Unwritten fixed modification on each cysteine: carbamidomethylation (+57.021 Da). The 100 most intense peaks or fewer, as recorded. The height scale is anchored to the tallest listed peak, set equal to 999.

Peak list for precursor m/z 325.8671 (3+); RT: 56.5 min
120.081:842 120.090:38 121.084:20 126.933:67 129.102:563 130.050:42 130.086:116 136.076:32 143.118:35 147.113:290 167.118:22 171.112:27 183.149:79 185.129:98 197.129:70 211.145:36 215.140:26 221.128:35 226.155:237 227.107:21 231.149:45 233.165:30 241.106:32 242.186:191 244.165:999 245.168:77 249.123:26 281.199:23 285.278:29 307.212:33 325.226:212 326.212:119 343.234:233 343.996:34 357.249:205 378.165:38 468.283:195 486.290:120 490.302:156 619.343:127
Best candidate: KLTFELPK [99%]
Precursor error: -0.6 ppm
Share of listed intensity explained: 83%
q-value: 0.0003
Observed mass: 974.579 Da
Residues whose order the peaks leave open: K1-L2
Peak assignments: 120.08 is immonium F; 121.08 is immonium F isotope; 129.10 is y1-H2O; 130.09 is y1-NH3; 147.11 is y1; 183.15 is internal-LP-CO; 197.13 is internal-LT-H2O; 211.15 is internal-LP; 215.14 is internal-LT; 221.13 is internal-TF-CO; 226.16 is y2-H2O; 242.19 is b2; 244.17 is y2; 245.17 is y2 isotope; 249.12 is internal-TF; 343.23 is b3; 357.25 is y3; 378.17 is internal-TFE; 468.28 is y4-H2O; 486.29 is y4; 490.30 is b4; 619.34 is b5

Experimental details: Digested with trypsin. The peptide ions were fragmented by HCD.